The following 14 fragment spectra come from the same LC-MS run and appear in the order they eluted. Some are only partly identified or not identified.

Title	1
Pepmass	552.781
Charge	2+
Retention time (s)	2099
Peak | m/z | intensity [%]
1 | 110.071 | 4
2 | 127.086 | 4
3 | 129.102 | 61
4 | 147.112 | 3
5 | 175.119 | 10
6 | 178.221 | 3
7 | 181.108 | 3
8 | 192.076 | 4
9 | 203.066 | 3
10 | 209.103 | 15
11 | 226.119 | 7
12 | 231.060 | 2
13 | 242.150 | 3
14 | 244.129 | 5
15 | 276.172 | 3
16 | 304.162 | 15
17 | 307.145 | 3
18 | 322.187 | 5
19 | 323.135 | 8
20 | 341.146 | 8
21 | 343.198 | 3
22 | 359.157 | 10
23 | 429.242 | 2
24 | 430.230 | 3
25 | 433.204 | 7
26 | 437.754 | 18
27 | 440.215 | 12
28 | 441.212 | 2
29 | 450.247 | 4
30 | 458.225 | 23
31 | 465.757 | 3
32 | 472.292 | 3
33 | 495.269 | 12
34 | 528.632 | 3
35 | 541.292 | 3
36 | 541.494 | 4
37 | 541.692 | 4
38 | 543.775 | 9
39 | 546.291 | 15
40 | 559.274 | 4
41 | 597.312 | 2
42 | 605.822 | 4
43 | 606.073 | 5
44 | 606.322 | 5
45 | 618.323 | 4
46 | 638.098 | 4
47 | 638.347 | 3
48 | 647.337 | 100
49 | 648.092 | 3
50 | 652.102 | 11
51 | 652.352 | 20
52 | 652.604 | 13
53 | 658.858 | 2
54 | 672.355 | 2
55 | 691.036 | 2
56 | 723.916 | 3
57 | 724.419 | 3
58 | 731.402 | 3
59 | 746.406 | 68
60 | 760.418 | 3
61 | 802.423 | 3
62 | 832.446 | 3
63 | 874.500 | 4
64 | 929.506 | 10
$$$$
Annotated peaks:
y1 +R 175.119
y2 +E 304.162
y3 +E 433.204
y4 +L 546.291
y5 +T 647.337
y6 +V 746.406
y7 +K 874.500
y7^2 437.754
y8^2 +D 495.269
b2 +DD 231.060
b3 +K 359.157
b4 +V 458.225
b5 +T 559.274
b6 +L 672.355
y7-NH3^2 429.242
b3-H2O 341.146
b4-H2O 440.215
a2 203.066
a4 430.230
p-H2O^2 543.775
internal DK 244.129
internal DKV 343.198
Proposed peptide: DDKVTLEER (99%)
Mods: none; Neutral mass: 1103.547 Da; Peptide ends: one end was not made by the enzyme

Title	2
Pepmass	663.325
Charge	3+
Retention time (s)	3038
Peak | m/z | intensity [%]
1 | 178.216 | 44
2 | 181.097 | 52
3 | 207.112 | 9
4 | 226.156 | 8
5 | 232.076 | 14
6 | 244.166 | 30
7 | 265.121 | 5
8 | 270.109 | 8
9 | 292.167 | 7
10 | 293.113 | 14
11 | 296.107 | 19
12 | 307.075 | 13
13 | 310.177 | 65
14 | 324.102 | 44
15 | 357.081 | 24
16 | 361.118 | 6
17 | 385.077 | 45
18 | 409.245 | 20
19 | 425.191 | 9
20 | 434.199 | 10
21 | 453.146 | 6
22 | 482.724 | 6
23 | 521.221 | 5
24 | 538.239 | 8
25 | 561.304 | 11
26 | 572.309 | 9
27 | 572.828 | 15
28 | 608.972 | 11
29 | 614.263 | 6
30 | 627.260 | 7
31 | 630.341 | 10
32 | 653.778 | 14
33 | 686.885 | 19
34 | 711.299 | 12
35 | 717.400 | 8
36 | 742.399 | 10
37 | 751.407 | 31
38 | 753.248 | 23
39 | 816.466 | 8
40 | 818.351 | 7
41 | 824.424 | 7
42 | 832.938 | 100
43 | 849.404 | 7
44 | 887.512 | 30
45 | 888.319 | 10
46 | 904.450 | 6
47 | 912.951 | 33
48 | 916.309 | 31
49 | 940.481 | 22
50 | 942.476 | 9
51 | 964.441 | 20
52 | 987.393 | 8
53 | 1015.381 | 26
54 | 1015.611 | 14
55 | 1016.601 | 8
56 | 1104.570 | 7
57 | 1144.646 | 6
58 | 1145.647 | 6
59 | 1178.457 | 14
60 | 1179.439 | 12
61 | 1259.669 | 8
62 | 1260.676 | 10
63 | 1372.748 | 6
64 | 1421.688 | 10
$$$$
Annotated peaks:
y2 +PK 244.166
y5 +PGY 561.304
y6 +R 717.400
y7 +V 816.466
y8 +A 887.512
y9 +K 1015.611
y10 +E 1144.646
y10^2 572.828
y11 +D 1259.669
y11^2 630.341
y12 +L 1372.748
y12^2 686.885
y13^2 +E 751.407
y14^2 +Y 832.938
y15^2 +C[+57.0215] 912.951
y15^3 608.972
b2 +YC[+57.0215] 324.102
y2-H2O 226.156
y13-H2O^2 742.399
y14-NH3^2 824.424
a2 296.107
internal C[+57.0215]YE 453.146
internal YELD 521.221
y10+i 1145.647
y11+i 1260.676
Proposed peptide: YC[+57.0215]YELDEKAVRPGYPK (99%)
Mods: carbamidomethylation on C2; Neutral mass: 1986.953 Da; Peptide ends: one end was not made by the enzyme

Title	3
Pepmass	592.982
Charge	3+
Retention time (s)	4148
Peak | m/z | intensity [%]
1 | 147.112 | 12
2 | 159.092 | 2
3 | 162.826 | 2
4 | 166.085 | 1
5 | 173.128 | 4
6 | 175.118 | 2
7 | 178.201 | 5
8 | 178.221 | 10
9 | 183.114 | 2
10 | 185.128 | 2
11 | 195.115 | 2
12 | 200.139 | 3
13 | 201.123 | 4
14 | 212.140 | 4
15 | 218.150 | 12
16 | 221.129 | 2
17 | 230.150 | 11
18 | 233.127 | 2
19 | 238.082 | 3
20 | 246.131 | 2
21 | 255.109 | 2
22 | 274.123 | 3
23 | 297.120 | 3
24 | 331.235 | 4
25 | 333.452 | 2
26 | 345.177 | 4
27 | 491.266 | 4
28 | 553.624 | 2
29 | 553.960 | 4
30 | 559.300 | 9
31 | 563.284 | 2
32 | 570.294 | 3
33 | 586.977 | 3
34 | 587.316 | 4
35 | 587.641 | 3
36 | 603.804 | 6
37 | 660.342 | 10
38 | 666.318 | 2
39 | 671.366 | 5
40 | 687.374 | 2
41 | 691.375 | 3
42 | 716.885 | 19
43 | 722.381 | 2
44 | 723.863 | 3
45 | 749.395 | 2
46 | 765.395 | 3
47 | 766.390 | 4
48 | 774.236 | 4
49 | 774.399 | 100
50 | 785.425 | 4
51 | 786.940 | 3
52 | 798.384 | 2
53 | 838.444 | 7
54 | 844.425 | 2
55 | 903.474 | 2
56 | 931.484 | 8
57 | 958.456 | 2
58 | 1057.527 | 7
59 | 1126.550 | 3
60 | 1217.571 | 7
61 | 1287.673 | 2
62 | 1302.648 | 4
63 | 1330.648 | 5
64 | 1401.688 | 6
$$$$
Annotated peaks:
y1 +K 147.112
y2 +A 218.150
y3 +L 331.235
y4 +C[+57.0215] 491.266
y6 +TV 691.375
y10^2 603.804
y11^2 +L 660.342
y12^2 +L 716.885
y13^2 +D 774.399
y14^2 +K 838.444
y14^3 559.300
b2 +TK 230.150
b3 +D 345.177
b12^2 723.863
y2-H2O 200.139
y2-NH3 201.123
y11-NH3 1302.648
y13-H2O^2 765.395
b2-H2O 212.140
p-H2O^3 586.977
internal LA 185.128
internal C[+57.0215]L 274.123
p-H2O^3+i 587.316
Proposed peptide: TKDLLFRD[-18.0106]DTVC[+57.0215]LAK (40%) or TKDLLFRDD[-18.0106]TVC[+57.0215]LAK (40%) or none of these (20%)
The doubt is over which residue is modified.
Neutral mass: 1775.924 Da

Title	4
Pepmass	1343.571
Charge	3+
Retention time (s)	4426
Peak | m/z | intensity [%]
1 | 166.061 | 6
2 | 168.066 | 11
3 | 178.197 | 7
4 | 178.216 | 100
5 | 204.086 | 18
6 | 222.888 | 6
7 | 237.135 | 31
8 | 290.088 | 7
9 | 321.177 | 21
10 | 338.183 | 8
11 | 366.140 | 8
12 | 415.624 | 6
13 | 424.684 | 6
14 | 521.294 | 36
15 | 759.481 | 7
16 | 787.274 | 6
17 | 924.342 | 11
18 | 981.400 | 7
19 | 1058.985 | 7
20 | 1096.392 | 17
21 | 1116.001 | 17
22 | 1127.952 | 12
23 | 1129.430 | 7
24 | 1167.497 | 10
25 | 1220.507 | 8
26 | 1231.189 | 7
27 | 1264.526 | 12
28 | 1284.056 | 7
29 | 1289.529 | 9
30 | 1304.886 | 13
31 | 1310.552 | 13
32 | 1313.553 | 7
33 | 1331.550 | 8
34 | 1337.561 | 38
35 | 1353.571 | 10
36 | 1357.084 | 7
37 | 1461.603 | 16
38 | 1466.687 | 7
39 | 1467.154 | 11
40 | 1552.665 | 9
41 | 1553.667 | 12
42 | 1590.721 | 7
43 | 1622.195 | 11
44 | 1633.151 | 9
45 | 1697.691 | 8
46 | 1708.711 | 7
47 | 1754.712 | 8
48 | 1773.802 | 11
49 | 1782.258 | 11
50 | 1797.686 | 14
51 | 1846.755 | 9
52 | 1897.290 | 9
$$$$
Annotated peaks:
y3 +SSK 321.177
y5 +SI 521.294
y10 1167.497
y12 +YM 1461.603
y15 +LAK 1773.802
y19^2 1116.001
y23^2 1353.571
y25^2 +LL 1466.687
y27^2 +GD 1552.665
y32^3 1264.526
b2 +VH 237.135
b3 +T 338.183
b6 +EC[+57.0215]C[+57.0215] 787.274
b7 +H 924.342
b9 +GD 1096.392
b15 1797.686
b19^2 1127.952
b22^2 +LAK 1284.056
b23-NH3^2 1357.084
p-NH3^3 1337.561
Proposed peptide: VHTEC[+57.0215]C[+57.0215]HGDLLEC[+57.0215]ADDRADLAKYMC[+57.0215]ENQDSISSK at M+1 (90%)
Mods: carbamidomethylation on C5, carbamidomethylation on C6, carbamidomethylation on C13 and carbamidomethylation on C25; Neutral mass: 4027.691 Da (M+1 peak)

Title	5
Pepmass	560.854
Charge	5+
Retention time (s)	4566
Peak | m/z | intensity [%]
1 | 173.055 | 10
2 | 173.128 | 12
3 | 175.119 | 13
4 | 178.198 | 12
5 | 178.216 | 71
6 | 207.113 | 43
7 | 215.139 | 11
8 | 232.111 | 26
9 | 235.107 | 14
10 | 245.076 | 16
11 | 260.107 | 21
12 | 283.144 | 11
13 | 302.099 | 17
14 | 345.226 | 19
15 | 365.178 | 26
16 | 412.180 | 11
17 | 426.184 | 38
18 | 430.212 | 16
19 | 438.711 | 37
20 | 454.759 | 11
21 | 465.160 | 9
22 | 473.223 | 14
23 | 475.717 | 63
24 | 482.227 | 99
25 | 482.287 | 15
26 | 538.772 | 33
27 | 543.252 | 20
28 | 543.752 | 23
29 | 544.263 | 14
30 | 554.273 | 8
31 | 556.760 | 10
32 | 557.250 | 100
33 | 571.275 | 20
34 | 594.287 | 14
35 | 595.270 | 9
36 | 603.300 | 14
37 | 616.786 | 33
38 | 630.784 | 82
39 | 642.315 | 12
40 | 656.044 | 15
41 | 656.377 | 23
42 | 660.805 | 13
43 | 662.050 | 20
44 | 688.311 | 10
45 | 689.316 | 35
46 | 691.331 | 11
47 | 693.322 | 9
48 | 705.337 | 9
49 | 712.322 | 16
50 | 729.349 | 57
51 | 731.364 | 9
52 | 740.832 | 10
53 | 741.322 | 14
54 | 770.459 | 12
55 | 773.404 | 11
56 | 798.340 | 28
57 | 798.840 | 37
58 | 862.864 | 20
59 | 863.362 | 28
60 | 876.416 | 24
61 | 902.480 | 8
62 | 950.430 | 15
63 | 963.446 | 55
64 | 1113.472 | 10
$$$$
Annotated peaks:
y1 +R 175.119
y3 +GI 345.226
y4 +H 482.287
y5 +C[+57.0215] 642.315
y6 +S 729.349
y6^2 365.178
y7 +F 876.416
y7^2 438.711
y8 +S 963.446
y8^2 482.227
y9^2 +I 538.772
y11^2 +DE 660.805
y12^2 +G 689.316
b5 554.273
b6 +H 691.331
b7^2 +C[+57.0215] 426.184
b8 +V 950.430
b8^2 475.717
b9^2 +Y 557.250
b10^2 +F 630.784
b11^2 +Y 712.322
b12^2 +G 740.832
b13^2 +D 798.340
b14^2 +E 862.864
y8-H2O^2 473.223
y10-H2O^2 594.287
internal GD 173.055
internal SF-CO 207.113
internal C[+57.0215]V-CO 232.111
internal SF 235.107
internal DE 245.076
internal C[+57.0215]V 260.107
internal GDE 302.099
internal YGDE 465.160
b13^2+i 798.840
b14^2+i 863.362
Proposed peptide: N[+0.9840]RPANHC[+57.0215]VYFYGDEISFSC[+57.0215]HGIR (60%) or NRPAN[+0.9840]HC[+57.0215]VYFYGDEISFSC[+57.0215]HGIR (35%)
The doubt is over which residue is modified.
Neutral mass: 2799.234 Da

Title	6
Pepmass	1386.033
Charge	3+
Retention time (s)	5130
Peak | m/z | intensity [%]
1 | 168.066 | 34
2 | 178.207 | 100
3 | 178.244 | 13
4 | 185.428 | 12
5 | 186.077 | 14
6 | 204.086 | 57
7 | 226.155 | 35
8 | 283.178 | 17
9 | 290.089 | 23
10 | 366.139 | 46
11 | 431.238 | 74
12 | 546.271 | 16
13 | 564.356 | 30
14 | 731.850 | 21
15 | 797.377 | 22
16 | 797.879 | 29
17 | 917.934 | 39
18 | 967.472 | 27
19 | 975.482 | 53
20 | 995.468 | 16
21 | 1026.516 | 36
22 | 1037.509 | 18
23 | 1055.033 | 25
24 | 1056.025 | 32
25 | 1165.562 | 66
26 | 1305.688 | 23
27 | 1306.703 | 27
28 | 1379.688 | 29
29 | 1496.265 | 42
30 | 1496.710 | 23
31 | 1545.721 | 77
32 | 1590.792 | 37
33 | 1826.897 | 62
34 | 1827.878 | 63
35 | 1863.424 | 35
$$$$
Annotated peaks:
y4 431.238
y5 +D 546.271
y9 975.482
y15 1545.721
y18 +PAL 1826.897
y20^2 +PK 1026.516
y21^2 +G 1055.033
b11 1165.562
b14^2 +PEA 731.850
b15^2 +M 797.377
b17^2 +LQ 917.934
b18^2 +V 967.472
b25^2 1305.688
b31^2 1590.792
p-H2O^3 1379.688
internal PK 226.155
internal GPK 283.178
b15^2+i 797.879
Proposed peptide: ARVHVSEEGAEPEAMLQVLGPKPALPAGTEDTAKEDAANR at M+1 (90%)
Mods: none; Neutral mass: 4155.077 Da (M+1 peak)

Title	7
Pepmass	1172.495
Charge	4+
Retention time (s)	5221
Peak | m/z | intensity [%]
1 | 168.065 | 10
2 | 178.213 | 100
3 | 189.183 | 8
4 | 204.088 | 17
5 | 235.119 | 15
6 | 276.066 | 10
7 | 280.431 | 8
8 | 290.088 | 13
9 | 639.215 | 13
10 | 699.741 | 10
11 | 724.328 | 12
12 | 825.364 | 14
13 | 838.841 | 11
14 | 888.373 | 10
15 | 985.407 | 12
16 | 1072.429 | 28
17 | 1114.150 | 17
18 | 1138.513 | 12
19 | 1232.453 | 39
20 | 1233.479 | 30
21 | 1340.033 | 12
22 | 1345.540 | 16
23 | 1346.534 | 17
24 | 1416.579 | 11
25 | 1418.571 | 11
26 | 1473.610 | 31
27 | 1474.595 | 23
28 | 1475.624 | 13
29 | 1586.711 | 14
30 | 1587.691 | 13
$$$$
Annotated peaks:
y6 724.328
y7 +T 825.364
y8 +C[+57.0215] 985.407
y9 +S 1072.429
y10 +C[+57.0215] 1232.453
y11 +I 1345.540
y12 +A 1416.579
y13 +G 1473.610
y14 +L 1586.711
b2 +C[+57.0215]D 276.066
b5 +PHE 639.215
y11+i 1346.534
Proposed peptide: C[+57.0215]DPHEATC[+57.0215]YDDGKTYHVGEQWQKEYLGAIC[+57.0215]SC[+57.0215]TC[+57.0215]FGGQR at M+3 (85%) or none of these (15%)
Mods: carbamidomethylation on C1, carbamidomethylation on C8, carbamidomethylation on C30, carbamidomethylation on C32 and carbamidomethylation on C34; Neutral mass: 4685.951 Da (M+3 peak)

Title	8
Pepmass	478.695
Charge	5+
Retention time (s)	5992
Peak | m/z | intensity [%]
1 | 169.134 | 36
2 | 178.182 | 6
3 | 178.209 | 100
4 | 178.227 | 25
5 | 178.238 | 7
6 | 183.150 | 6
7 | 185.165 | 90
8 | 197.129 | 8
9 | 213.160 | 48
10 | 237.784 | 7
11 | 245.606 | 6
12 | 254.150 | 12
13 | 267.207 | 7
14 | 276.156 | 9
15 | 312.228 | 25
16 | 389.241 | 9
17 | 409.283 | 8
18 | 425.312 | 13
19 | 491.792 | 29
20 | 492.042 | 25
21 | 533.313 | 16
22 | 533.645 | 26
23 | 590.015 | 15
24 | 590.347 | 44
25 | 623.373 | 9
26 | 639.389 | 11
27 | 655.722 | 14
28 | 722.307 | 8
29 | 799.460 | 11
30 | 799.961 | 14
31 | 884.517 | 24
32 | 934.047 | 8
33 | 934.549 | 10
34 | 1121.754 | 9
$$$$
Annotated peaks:
y2 +EK 276.156
y3 +I 389.241
y5 +HL 639.389
y14^2 799.460
y14^3 533.313
y16^2 +GI 884.517
y16^3 590.015
y17^2 +V 934.047
b2 +VI 213.160
b3 +V 312.228
b4 +I 425.312
a2 185.165
internal PV-CO 169.134
internal PV 197.129
internal PVG 254.150
internal VIPV 409.283
y14^3+i 533.645
y16^3+i 590.347
y14^2+i 799.961
y17^2+i 934.549
Proposed peptide: VIVIPVGIGPHANLKQIHLIEK at M+1 (90%)
Mods: none; Neutral mass: 2388.439 Da (M+1 peak)

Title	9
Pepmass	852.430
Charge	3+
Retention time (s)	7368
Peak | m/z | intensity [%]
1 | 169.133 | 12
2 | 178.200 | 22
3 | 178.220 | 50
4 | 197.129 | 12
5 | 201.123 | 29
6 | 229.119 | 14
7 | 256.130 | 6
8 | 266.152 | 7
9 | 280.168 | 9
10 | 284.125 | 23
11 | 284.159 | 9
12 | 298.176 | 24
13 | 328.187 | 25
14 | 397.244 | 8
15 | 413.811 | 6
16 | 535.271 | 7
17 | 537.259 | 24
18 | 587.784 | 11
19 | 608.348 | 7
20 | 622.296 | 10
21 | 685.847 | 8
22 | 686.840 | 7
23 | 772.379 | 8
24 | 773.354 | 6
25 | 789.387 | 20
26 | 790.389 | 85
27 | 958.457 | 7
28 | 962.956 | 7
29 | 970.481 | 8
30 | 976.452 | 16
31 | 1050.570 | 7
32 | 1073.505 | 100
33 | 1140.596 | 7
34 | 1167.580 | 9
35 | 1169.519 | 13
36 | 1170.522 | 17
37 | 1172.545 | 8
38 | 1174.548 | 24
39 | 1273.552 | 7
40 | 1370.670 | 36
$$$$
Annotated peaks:
y4 535.271
y5 +S 622.296
y7 +PA 790.389
y9 +GQ[+0.9840] 976.452
y10 +P 1073.505
y10^2 537.259
y11 +T 1174.548
y11^2 587.784
y7-H2O 772.379
y7-NH3 773.354
y9-H2O 958.457
internal LS 201.123
internal TPG 256.130
internal SPL-H2O 280.168
internal PGQ[+0.9840] 284.125
internal SPL 298.176
Proposed peptide: DVVMTQSPLSLPITPGQ[+0.9840]PASISC[+57.0215]R (85%) or none of these (15%)
Mods: deamidation on Q17 and carbamidomethylation on C23; Neutral mass: 2554.268 Da

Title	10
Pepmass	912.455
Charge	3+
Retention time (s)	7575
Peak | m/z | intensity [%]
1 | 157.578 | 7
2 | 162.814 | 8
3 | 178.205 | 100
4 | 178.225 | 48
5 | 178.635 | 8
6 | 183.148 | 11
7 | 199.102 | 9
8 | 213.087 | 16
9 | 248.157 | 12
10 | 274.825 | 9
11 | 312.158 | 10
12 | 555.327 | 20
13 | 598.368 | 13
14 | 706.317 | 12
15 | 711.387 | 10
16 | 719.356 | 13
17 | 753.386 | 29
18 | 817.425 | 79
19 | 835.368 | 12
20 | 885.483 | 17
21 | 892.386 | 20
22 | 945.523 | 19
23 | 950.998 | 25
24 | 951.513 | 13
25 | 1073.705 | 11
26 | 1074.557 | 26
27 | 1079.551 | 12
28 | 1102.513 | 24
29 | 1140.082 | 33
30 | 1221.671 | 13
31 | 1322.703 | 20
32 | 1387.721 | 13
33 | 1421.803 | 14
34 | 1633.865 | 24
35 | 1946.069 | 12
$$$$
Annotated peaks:
y2 +TK 248.157
y6 719.356
y8 +LL 945.523
y10 +FE 1221.671
y11 +T 1322.703
y12^2 +V 711.387
y14 +PD 1633.865
y14^2 817.425
y17^2 +GPI 950.998
b5 555.327
b6 +C[+47.9847] 706.317
b7 +E 835.368
b8 +G 892.386
b10 +PI 1102.513
internal PD 213.087
internal PDV 312.158
Proposed peptide: DAVLRC[+47.9847]EGPIPDVTFELLREGETK (40%) or none of these (60%)
Neutral mass: 2734.343 Da

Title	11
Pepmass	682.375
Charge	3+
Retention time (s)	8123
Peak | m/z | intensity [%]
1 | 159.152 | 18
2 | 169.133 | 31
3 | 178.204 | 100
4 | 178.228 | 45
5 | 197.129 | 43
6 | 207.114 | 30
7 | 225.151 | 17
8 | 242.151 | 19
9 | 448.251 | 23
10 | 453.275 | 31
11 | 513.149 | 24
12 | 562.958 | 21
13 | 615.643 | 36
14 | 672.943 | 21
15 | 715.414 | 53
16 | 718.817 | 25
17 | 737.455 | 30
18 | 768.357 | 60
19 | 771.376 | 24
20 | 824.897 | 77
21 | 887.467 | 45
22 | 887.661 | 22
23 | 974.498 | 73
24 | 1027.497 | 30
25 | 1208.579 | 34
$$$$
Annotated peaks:
y4 448.251
y7 +GPI 715.414
y9 +GD 887.467
y10 +S 974.498
y12 +SF 1208.579
b2 +QL 242.151
b7 737.455
Proposed peptide: QLVVSPLVSFSGDGPISSVR at M+1 (90%)
Mods: none; Neutral mass: 2044.103 Da (M+1 peak)

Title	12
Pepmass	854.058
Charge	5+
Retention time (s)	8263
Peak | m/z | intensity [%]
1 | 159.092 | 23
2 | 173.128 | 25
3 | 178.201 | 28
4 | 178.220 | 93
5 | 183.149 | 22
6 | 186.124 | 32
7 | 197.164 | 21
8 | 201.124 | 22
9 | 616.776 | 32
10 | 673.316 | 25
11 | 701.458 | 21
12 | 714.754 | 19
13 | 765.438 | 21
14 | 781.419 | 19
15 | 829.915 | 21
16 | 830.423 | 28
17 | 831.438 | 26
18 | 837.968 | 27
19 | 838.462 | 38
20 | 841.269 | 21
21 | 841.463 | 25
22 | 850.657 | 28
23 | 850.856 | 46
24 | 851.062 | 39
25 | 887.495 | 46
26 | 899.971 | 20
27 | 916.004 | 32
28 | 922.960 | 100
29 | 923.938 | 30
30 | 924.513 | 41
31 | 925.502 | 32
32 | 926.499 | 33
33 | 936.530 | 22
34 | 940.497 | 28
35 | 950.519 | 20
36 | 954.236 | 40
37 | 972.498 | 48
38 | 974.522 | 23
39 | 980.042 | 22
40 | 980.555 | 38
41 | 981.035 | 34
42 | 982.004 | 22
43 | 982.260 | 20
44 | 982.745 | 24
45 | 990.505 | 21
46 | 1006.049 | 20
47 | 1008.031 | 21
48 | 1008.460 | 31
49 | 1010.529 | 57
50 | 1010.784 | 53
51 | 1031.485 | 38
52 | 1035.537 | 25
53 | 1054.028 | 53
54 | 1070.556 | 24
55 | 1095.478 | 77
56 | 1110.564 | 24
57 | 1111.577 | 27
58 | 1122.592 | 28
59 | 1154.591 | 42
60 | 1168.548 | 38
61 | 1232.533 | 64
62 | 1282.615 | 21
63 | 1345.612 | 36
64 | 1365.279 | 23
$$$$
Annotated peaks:
y9 1008.460
y10 +S 1095.478
y11 +H 1232.533
y11^2 616.776
y12 +L 1345.612
y12^2 673.316
y15^2 +TVI 829.915
y17^2 +SV 922.960
y18^2 +V 972.498
y19^2 +Y 1054.028
y20^2 +L 1110.564
y23^3 +GKS 831.438
y26^3 +DLV 940.497
b14^2 781.419
b15^2 +L 837.968
b16^2 +V 887.495
b17^2 +G 916.004
b18^2 +K 980.042
b26^3 936.530
b9-NH3 950.519
y15^2+i 830.423
b15^2+i 838.462
Proposed peptide: KVLLDGVQNPRPEDLVGKSLYVSVTVILHSGSDM[+15.9949]VQAER at M+1 (90%)
Mods: oxidation on M34; Neutral mass: 4265.254 Da (M+1 peak)

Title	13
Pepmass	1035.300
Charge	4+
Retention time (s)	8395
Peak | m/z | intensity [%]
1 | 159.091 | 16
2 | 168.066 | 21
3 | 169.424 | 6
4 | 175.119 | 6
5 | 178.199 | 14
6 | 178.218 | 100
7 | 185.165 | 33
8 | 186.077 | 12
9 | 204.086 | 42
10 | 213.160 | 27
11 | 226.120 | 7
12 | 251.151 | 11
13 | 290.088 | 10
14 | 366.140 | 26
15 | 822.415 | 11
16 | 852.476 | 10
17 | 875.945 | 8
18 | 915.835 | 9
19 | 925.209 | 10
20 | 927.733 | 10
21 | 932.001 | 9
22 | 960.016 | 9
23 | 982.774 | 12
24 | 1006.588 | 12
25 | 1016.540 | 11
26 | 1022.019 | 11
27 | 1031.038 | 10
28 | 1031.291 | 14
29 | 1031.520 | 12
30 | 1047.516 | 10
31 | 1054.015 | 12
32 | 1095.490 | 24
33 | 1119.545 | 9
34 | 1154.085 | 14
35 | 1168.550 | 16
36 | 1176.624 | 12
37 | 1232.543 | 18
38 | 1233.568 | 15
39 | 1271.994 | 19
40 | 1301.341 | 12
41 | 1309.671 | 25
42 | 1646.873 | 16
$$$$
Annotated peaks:
y1 +R 175.119
y10 1095.490
y11 +H 1232.543
y19^2 1054.015
y21^2 +SL 1154.085
b2 +VL 213.160
a2 185.165
Proposed peptide: VLLDGVQNPRPEDLVGKSLYVSVTVILHSGSDM[+15.9949]VQAER at M+1 (50%) or VLLDGVQN[+0.9840]PRPEDLVGKSLYVSVTVILHSGSDM[+15.9949]VQAER (10%) or none of these (40%)
A deamidated peptide is hard to tell from a heavier isotope of the unmodified one.
Neutral mass: 4137.171 Da (M+1 peak)

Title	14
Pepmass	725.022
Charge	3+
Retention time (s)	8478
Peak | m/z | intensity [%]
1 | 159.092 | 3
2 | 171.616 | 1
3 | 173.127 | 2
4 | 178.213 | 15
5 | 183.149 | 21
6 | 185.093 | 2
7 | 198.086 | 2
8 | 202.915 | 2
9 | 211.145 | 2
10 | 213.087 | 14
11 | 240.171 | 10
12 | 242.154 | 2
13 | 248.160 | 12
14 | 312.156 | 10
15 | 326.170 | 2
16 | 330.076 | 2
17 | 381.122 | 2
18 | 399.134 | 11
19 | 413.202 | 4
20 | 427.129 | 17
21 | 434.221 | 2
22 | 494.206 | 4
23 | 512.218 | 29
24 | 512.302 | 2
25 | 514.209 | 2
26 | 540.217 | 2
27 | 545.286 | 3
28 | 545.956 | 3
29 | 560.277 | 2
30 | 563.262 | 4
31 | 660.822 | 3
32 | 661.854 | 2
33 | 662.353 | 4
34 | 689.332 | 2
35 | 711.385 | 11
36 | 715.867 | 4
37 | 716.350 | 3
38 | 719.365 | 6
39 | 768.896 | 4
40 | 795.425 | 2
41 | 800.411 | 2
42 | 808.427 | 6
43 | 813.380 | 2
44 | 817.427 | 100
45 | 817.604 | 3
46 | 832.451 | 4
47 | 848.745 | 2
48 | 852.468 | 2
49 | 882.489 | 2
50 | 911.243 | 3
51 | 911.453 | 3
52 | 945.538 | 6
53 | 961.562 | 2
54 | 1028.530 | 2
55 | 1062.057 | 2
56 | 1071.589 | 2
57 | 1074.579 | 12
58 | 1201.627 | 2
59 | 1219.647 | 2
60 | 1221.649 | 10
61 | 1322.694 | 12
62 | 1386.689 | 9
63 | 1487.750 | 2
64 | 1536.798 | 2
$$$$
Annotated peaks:
y2 +TK 248.160
y4 +GE 434.221
y5 +E 563.262
y6 +R 719.365
y7 +L 832.451
y8 +L 945.538
y9 +E 1074.579
y10 +F 1221.649
y11 +T 1322.694
y11^2 661.854
y12^2 +V 711.385
y13 +D 1536.798
y13^2 768.896
y14^2 +P 817.427
b3 +C[+39.9949]EG 330.076
b4 +P 427.129
b5 +I 540.217
y14-H2O^2 808.427
a4 399.134
a5 512.218
internal PI-CO 183.149
internal PD-CO 185.093
internal PI 211.145
internal PD 213.087
internal PDV 312.156
internal IPD 326.170
internal PDVT 413.202
Proposed peptide: C[+39.9949]EGPIPDVTFELLREGETK (70%) or none of these (30%)
Neutral mass: 2172.044 Da

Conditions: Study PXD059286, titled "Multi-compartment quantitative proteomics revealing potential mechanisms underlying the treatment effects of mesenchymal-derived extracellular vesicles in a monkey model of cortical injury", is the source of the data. Organism(s): Macaca mulatta. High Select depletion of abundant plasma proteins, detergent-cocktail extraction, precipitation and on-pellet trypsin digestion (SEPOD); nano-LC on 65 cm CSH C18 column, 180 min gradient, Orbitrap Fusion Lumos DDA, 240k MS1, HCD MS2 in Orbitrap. Conditions of this sample: material: depleted plasma; health: cortical injury of primary motor cortex; time: 14 days after injury (before second infusion). The digestion used trypsin. Fragmentation: HCD; instrument: Orbitrap Fusion Lumos.